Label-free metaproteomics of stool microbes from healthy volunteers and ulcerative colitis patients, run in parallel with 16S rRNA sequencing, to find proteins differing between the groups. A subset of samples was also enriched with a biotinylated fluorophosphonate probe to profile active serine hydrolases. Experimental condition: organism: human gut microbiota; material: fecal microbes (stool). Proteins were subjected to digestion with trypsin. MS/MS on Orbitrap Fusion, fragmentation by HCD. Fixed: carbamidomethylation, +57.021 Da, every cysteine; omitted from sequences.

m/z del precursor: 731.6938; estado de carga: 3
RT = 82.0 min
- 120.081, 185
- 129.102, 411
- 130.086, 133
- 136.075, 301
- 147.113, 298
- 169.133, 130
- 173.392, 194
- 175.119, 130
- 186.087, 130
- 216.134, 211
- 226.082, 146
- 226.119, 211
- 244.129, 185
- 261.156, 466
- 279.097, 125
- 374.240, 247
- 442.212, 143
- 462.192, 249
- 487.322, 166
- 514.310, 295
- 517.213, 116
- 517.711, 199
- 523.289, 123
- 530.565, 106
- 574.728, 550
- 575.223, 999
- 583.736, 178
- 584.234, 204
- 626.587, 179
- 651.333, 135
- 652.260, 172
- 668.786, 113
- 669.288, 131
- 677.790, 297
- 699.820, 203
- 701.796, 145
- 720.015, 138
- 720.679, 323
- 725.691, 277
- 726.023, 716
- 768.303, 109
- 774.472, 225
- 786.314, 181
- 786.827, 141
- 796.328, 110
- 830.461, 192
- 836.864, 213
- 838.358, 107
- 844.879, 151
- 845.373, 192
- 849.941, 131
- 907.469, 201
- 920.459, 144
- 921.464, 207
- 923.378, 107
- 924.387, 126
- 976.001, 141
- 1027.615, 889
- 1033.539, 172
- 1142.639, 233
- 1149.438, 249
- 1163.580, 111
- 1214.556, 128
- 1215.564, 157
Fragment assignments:
- 120.081: imm(F)
- 129.102: y1-H2O
- 130.086: y1-NH3
- 147.113: y1
- 226.082: b2-H2O
- 244.129: y2-NH3
- 261.156: y2
- 374.240: y3
- 462.192: b8++
- 487.322: y4
- 514.310: y10++
- 517.213: b9-H2O++
- 517.711: b9-NH3++
- 574.728: b10-H2O++
- 575.223: b10-NH3++
- 583.736: b10++
- 584.234: b10++ iso1
- 652.260: b12-NH3++
- 701.796: b13-NH3++
- 725.691: precursor-H2O+++
- 726.023: precursor-NH3+++
- 768.303: b7-H2O
- 774.472: y7
- 786.314: b7
- 844.879: b16-H2O++
- 845.373: b16-NH3++
- 849.941: y16++
- 923.378: b8
- 1027.615: y10
- 1142.639: y11
- 1149.438: b10-NH3
Candidate: QDHNGFSHQDPGVTSVLLNK
Match confidence: high
Could also be: n/a
Formula: C94H145N29O32
Theoretical neutral mass: 2192.0610 Da
Precursor error: -0.7 ppm
Intensity explained: 62%
Neutral mass: 2192.060 Da
Order taken from the database: Q1-N4, G5-S7, P11-V13, T14-V16